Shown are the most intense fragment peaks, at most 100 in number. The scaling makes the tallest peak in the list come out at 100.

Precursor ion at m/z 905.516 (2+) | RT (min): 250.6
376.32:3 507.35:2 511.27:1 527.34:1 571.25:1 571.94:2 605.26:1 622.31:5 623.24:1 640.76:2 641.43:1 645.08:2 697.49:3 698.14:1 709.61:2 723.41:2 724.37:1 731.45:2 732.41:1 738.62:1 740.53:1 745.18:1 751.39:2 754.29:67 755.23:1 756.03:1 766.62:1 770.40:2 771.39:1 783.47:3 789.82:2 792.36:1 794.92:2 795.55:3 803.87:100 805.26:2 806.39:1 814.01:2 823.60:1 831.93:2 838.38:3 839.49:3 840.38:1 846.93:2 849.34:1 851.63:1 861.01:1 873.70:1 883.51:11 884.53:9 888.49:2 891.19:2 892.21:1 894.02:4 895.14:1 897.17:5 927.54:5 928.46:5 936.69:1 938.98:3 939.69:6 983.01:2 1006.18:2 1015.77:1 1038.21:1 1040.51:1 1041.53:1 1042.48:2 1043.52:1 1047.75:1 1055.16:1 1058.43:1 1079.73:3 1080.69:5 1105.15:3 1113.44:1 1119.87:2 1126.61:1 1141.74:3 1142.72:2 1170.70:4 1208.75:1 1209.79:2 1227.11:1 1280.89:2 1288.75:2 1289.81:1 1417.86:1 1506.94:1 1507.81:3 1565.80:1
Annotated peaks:
b6: 883.51
y8: 927.54
b8: 1079.73
y6: 731.45
y6 M+1: 732.41
Shortlist:
1. [+229.1629]-VVNVELPVEANLVW (70%)

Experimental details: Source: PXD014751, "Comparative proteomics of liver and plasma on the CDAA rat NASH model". The sample analysed here came from Rattus norvegicus. The protease used was trypsin. Fragmentation was carried out by CID, with Orbitrap Fusion Lumos as the instrument. Expect fragment mass errors of up to 0.5 m/z.